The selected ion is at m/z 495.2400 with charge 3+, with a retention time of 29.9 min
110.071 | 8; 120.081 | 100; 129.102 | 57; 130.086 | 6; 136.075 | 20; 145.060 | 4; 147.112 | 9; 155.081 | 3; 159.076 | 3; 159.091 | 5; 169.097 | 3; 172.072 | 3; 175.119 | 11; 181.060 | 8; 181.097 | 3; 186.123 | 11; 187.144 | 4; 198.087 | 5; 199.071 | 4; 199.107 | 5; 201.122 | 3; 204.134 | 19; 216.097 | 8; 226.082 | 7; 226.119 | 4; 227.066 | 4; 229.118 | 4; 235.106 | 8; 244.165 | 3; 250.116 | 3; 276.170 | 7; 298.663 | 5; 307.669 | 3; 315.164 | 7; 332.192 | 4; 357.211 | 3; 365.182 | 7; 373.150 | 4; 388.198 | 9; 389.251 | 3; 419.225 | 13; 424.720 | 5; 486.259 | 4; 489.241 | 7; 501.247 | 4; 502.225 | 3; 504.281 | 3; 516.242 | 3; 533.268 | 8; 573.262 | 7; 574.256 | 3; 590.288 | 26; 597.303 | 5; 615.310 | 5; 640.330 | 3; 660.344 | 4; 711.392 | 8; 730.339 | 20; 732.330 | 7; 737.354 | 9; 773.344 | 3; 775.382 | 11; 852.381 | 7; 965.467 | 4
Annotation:
147.112 → y1 +K
204.134 → y2 +G
332.192 → y3 +Q
419.225 → y4 +S
533.268 → y5 +N
590.288 → y6 +G
737.354 → y7 +F
852.381 → y8 +D
965.467 → y9 +L
129.102 → y1-H2O
130.086 → y1-NH3
186.123 → y2-H2O
315.164 → y3-NH3
516.242 → y5-NH3
573.262 → y6-NH3
226.082 → b2-H2O
227.066 → b2-NH3
373.150 → b3-H2O
501.247 → b4-H2O
502.225 → b4-NH3
615.310 → b5-NH3
307.669 → b5-H2O 2+
730.339 → b6-NH3
365.182 → b6-H2O 2+
216.097 → a2
489.241 → precursor-H2O 3+
172.072 → internal GN
201.122 → internal LD-CO
229.118 → internal LD
276.170 → internal FK
357.211 → internal KLD
389.251 → internal FKL
504.281 → internal DFKL
120.081 → imm(F)
Candidates, best first:
* QDFKLDFGNSQGK - good, 90%
PTMs: none | Chemical formula: C65H98N18O22 | Theoretical neutral mass: 1482.7103 Da | Matched intensity: 69% | Protein: Gamma-glutamylcyclotransferase (GGCT, O75223) | Position in protein: 47-59 | Organism: Homo sapiens | Observed mass: 1482.698 Da | Order not fixed by the main ion series: Q1-K4

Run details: The sample originates from Homo sapiens. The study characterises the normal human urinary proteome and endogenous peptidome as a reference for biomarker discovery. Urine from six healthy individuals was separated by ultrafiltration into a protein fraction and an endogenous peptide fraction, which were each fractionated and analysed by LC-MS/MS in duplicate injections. Sample conditions: material: urine; clinical group: healthy; extract: protein fraction (ultrafiltration retentate, digested); fraction: fraction 6; method: LC-MS/MS, Q Exactive. Fragmentation was carried out by HCD.